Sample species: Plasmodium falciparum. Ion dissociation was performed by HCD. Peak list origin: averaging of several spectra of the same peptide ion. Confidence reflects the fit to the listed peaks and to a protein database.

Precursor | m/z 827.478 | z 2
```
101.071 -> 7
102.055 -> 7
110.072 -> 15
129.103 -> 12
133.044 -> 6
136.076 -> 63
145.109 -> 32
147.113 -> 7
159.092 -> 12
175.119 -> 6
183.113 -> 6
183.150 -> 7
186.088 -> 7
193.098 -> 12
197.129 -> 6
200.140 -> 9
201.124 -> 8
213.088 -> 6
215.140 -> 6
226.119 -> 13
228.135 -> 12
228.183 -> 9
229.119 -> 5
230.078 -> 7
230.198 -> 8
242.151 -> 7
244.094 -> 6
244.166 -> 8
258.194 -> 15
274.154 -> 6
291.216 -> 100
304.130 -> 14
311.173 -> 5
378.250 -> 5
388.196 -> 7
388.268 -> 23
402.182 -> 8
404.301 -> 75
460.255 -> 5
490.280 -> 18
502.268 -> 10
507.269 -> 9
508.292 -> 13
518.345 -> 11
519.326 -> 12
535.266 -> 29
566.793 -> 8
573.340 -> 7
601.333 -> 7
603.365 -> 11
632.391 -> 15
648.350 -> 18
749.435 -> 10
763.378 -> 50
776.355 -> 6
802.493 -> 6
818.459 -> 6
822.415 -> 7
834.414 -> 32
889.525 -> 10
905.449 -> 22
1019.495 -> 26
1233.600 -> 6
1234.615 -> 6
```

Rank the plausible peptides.
[+144.1021]-LYSLQC[+57.0215]ILDIK[+144.1021]
Estimated probability: 0.99
Alternatives: none found

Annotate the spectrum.
imm Q = 101.07, imm C(cam) = 133.04, imm Y = 136.08, intact tag = 145.11, a1 = 230.20, b1 = 258.19, y1 = 291.22, LQC[+57.0215] internal = 402.18, y2 = 404.30, b3-H2O = 490.28, b3 = 508.29, y3 = 519.33, b4-H2O = 603.37, b5 = 749.44

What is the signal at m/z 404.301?
The ion y2 accounts for m/z 404.301: the last 2 residues (IK), charge 1+.

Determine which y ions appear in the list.
y1, y2 and y3.